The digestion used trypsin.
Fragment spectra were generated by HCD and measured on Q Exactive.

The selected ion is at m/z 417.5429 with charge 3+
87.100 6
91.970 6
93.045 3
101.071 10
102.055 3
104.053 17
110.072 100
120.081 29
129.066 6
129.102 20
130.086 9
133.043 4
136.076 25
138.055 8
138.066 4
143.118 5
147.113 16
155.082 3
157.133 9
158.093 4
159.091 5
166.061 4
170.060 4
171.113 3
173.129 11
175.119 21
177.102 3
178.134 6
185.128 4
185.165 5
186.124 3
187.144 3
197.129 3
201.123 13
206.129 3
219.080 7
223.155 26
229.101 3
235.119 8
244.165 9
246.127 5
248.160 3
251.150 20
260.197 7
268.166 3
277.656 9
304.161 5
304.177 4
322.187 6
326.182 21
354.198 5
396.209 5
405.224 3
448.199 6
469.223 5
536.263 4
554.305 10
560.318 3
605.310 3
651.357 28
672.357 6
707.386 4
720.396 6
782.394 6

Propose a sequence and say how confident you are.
{"HLAM[Oxidation]MPHLER": "99%"}

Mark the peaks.
y1+ 175.119 | y2+ 304.161 | y4+ 554.305 | y4++ 277.656 | y5+ 651.357 | y5++ 326.182 | y6+ 782.394 | b2+ 251.150 | b3+ 322.187 | b4+ 469.223 | y1-NH3+ 158.093 | b3-H2O+ 304.177 | b4-CH4SO+ 405.224 | b5-CH4SO+ 536.263 | a2+ 223.155 | precursor-CH4SO+++ 396.209 | LA-CO internal 157.133 | LA internal 185.128 | AM[Oxidation] internal 219.080 | MP internal 229.101 | PH internal 235.119 | Imm-E 102.055 | Imm-M 104.053 | Imm-H 110.072

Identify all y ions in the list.
y1, y2, y4, y5 and y6.

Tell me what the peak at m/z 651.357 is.
Ion y5+ is the peak at m/z 651.357: the last 5 residues (PHLER), charge 1+.

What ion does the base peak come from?
Ion Imm-H is the peak at m/z 110.072: the immonium ion of histidine.

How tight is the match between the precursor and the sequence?
The calculated value is m/z 417.5426, and the resulting error is +0.7 ppm.